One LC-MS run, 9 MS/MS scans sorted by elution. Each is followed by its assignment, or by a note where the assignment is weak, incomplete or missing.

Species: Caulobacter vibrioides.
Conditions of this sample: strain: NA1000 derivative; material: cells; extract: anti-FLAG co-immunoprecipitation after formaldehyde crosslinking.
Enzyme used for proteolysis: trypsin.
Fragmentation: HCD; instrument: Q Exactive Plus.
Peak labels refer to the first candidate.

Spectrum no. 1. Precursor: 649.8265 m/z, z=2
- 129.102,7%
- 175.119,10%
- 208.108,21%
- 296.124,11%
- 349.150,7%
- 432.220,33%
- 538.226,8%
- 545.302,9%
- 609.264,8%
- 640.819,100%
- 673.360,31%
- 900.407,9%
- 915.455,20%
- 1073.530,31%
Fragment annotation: [(175.119, "y1"), (208.108, "b2-18"), (296.124, "b3-17"), (432.220, "y4"), (538.226, "b6-17"), (545.302, "y5"), (609.264, "b7-17"), (640.819, "parent-18(2+)"), (673.360, "y7"), (915.455, "y10"), (1073.530, "y12")]
Leading candidate: QPSAGNAGAIGAER
ID confidence: 90%
PTMs: none
Molecular formula: C52H87N19O20
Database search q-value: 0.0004
Protein: Nitrogen assimilation regulatory protein ntrX (ntrX, A0A0H3C963)
Position in protein: 388-401
Taxon: Caulobacter vibrioides
Order not shown by the fragments: Q1-P2, S3-A4, G5-A7, G8-A9, G11-E13

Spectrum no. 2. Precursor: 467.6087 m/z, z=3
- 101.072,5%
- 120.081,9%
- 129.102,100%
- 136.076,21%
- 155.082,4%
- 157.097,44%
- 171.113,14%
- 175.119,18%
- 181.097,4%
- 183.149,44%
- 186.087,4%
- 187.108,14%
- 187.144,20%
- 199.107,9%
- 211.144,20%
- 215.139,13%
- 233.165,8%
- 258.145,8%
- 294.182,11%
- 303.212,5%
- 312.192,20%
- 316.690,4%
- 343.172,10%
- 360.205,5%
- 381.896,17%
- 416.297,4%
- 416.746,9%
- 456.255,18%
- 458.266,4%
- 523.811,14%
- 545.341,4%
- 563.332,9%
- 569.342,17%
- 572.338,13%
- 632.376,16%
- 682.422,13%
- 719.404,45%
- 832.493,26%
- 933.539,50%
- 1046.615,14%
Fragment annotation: [(129.102, "a2"), (157.097, "b2"), (171.113, "int. TP-28"), (175.119, "y1"), (181.097, "int. TP-18"), (183.149, "int. PL-28"), (187.144, "int. LT-28"), (199.107, "int. TP"), (211.144, "int. PL"), (215.139, "int. LT"), (258.145, "b3"), (294.182, "int. TPL-18"), (303.212, "y2"), (312.192, "int. TPL"), (316.690, "y5(2+)"), (360.205, "y6(2+)"), (381.896, "y10(3+)"), (416.297, "y3"), (416.746, "y7(2+)"), (458.266, "y8-18(2+)"), (523.811, "y9(2+)"), (545.341, "y4"), (563.332, "y10-18(2+)"), (572.338, "y10(2+)"), (632.376, "y5"), (682.422, "b7"), (719.404, "y6"), (832.493, "y7"), (933.539, "y8"), (1046.615, "y9")]
Leading candidate: GVTPLTLSSELKR
ID confidence: 99%
PTMs: none
Molecular formula: C61H109N17O20
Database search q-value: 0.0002
Protein: Soluble lytic murein transglycosylase SdpA (sdpA, A0A0H3C7P1)
Position in protein: 668-680
Taxon: Caulobacter vibrioides
Order not shown by the fragments: G1-V2

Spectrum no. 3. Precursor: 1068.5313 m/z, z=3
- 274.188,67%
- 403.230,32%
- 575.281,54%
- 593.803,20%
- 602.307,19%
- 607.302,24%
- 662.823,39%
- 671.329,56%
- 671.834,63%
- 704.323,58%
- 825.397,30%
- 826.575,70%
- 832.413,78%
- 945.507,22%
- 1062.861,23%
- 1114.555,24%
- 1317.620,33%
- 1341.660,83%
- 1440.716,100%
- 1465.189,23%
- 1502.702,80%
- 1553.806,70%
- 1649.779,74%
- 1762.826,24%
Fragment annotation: [(274.188, "y2"), (403.230, "y3"), (575.281, "y5"), (607.302, "b11(2+)"), (662.823, "b13-17(2+)"), (671.329, "b13(2+)"), (671.834, "b13(2+) isotope"), (704.323, "y6"), (825.397, "y14(2+)"), (832.413, "y7"), (945.507, "y8"), (1317.620, "y11"), (1341.660, "b13"), (1440.716, "b14"), (1465.189, "b27(2+)"), (1502.702, "y13"), (1553.806, "b15"), (1649.779, "y14"), (1762.826, "y15")]
Leading candidate: GMALNLERDNVGAVIFGQDQEIKEGDEVR isolated at M+1
ID confidence: 90%
PTMs: none
Molecular formula: C135H220N40O48S
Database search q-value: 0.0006
Protein: ATP synthase subunit alpha (atpA, B8H5I2)
Position in protein: 62-90
Taxon: Caulobacter vibrioides
Order not shown by the fragments: G1-V11, G12-A13, G17-Q18, D19-E21, G25-D26, V28-R29

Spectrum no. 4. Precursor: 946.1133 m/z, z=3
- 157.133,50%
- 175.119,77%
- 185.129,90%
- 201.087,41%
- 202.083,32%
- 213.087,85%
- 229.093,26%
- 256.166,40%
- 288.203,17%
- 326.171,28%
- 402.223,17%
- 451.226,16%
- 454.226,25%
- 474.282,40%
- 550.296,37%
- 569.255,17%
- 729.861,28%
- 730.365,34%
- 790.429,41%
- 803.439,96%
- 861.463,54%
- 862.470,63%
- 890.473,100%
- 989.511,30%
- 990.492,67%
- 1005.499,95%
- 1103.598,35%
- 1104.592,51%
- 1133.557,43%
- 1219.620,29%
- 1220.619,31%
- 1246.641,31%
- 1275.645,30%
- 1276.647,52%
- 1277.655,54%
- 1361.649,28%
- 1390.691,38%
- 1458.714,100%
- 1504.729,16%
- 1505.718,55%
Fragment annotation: [(175.119, "y1"), (202.083, "b2"), (256.166, "int. GVV"), (326.171, "int. PDL"), (402.223, "y7(2+)"), (451.226, "y3"), (454.226, "int. PDLQ"), (550.296, "y4"), (569.255, "int. PDLQD"), (729.861, "y13(2+)"), (730.365, "y13(2+) isotope"), (803.439, "y7"), (890.473, "y8"), (1005.499, "y9"), (1133.557, "y10"), (1246.641, "y11"), (1458.714, "y13")]
Leading candidate: NSASANDLYNNLTPDLQDSPGVVFER
ID confidence: 90%
PTMs: none
Molecular formula: C121H186N34O45
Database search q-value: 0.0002
Protein: Soluble lytic murein transglycosylase SdpA (sdpA, A0A0H3C7P1)
Position in protein: 246-271
Taxon: Caulobacter vibrioides
Order not shown by the fragments: N1-S2, A3-T13, P14-D15, P20-V22, F24-E25

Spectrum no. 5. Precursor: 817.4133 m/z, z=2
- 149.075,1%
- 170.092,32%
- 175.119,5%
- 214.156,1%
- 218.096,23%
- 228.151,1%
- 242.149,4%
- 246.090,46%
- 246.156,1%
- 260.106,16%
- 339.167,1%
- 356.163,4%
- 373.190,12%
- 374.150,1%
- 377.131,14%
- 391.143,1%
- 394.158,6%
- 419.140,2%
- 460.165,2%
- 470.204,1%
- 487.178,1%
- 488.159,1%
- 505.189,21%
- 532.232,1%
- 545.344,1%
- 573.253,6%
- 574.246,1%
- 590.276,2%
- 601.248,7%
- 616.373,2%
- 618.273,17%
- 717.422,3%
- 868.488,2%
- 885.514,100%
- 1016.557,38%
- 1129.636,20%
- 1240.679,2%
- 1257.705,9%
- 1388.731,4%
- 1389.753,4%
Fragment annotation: [(175.119, "y1"), (214.156, "int. QL-28"), (218.096, "a2"), (242.149, "int. QL"), (246.090, "b2"), (246.156, "y2"), (260.106, "int. MQ"), (373.190, "int. MQL"), (377.131, "b3"), (487.178, "b4-18"), (488.159, "b4-17"), (505.189, "b4"), (545.344, "y5"), (590.276, "a5"), (601.248, "b5-17"), (616.373, "y6"), (618.273, "b5"), (717.422, "y7"), (868.488, "y9-17"), (885.514, "y9"), (1016.557, "y10"), (1129.636, "y11"), (1240.679, "y12-17"), (1257.705, "y12"), (1388.731, "y13")]
Leading candidate: [+57.0215]-GMMQLMPATASLVAR
ID confidence: 35%
Close rivals: GM[+57.0215]MQLMPATASLVAR, 35%

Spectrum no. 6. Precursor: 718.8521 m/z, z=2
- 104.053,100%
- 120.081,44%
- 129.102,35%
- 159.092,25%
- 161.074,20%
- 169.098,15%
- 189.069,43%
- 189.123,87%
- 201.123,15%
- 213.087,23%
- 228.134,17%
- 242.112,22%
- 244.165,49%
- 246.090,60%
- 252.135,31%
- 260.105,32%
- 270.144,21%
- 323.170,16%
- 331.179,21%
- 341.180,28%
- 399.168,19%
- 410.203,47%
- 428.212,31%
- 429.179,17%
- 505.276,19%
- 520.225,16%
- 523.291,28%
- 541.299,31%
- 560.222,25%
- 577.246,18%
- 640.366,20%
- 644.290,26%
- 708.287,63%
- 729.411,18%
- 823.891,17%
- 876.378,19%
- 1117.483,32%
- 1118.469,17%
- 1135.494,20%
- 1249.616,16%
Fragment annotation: [(104.053, "Imm-M"), (161.074, "a2"), (189.069, "b2"), (189.123, "y2"), (252.135, "int. PAT-18"), (270.144, "int. PAT"), (341.180, "int. PATA"), (428.212, "int. PATAS"), (520.225, "int. MM[+15.9949]QL"), (541.299, "int. PATASL"), (560.222, "b5-17"), (577.246, "b5"), (644.290, "b6-64"), (708.287, "b6"), (729.411, "y8"), (876.378, "b8"), (1117.483, "b11-18"), (1118.469, "b11-17"), (1135.494, "b11")]
Leading candidate: GMM[+15.9949]QLMPATASLVA
ID confidence: 60%
Close rivals: GM[+15.9949]MQLMPATASLVA, 15%

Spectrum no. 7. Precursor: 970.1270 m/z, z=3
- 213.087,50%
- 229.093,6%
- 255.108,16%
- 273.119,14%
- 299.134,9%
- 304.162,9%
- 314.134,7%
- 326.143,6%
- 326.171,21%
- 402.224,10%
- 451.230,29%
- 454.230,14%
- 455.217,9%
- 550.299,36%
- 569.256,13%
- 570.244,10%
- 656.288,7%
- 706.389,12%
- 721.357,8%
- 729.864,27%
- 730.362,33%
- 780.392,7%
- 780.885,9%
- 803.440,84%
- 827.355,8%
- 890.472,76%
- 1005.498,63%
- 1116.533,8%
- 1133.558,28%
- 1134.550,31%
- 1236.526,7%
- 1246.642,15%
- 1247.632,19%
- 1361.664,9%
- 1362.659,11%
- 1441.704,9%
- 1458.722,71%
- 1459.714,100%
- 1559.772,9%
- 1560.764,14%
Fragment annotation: [(213.087, "int. PD"), (229.093, "int. NN"), (255.108, "b3-18"), (273.119, "b3"), (304.162, "y2"), (314.134, "int. TPD"), (326.143, "b4-18"), (326.171, "int. PDL"), (402.224, "y7(2+)"), (451.230, "y3"), (454.230, "int. PDLQ"), (550.299, "y4"), (569.256, "int. PDLQD"), (656.288, "int. PDLQDS"), (706.389, "y6"), (721.357, "y13-17(2+)"), (729.864, "y13(2+)"), (730.362, "y13(2+) isotope"), (780.392, "y14(2+)"), (803.440, "y7"), (827.355, "b9-18"), (890.472, "y8"), (1005.498, "y9"), (1116.533, "y10-17"), (1133.558, "y10"), (1246.642, "y11"), (1361.664, "y12"), (1362.659, "y12 isotope"), (1441.704, "y13-17"), (1458.722, "y13"), (1459.714, "y13 isotope"), (1559.772, "y14"), (1560.764, "y14 isotope")]
Leading candidate: ANSASAN[+0.9840]DLYNNLTPDLQDSPGVVFER
ID confidence: 45%
Close rivals: ANSASANDLYN[+0.9840]NLTPDLQDSPGVVFER, 20%; ANSASANDLYNN[+0.9840]LTPDLQDSPGVVFER, 20%
Protein: Soluble lytic murein transglycosylase SdpA (sdpA, A0A0H3C7P1)
Position in protein: 245-271
Taxon: Caulobacter vibrioides

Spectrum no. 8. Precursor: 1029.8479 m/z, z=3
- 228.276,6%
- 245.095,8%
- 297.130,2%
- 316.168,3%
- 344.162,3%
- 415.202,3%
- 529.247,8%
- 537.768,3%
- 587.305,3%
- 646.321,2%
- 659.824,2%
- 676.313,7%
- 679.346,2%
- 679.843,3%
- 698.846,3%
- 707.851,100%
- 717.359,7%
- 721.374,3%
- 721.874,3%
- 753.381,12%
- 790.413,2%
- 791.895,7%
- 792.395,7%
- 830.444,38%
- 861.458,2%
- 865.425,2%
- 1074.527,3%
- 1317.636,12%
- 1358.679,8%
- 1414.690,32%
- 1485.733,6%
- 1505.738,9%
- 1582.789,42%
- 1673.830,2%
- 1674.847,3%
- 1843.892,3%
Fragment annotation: none
Leading candidate: unknown

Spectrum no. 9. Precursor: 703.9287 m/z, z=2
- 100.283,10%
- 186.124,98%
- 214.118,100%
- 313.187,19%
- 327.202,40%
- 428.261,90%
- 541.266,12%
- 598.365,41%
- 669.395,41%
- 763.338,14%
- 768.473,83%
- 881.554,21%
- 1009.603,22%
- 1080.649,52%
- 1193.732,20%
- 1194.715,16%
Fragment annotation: [(186.124, "a2"), (214.118, "b2"), (313.187, "int. LAQ"), (327.202, "b3"), (428.261, "y4"), (598.365, "y6"), (768.473, "y8"), (881.554, "y9"), (1009.603, "y10"), (1080.649, "y11"), (1193.732, "y12")]
Leading candidate: NVLAQIVAGIPVGR
ID confidence: 99%
PTMs: none
Molecular formula: C63H111N19O17
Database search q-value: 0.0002
Protein: Acetoacetyl-CoA reductase (CCNA_00545, A0A0H3C629)
Position in protein: 191-204
Taxon: Caulobacter vibrioides
Order not shown by the fragments: N1-V2, V7-A8, G9-I10, P11-R14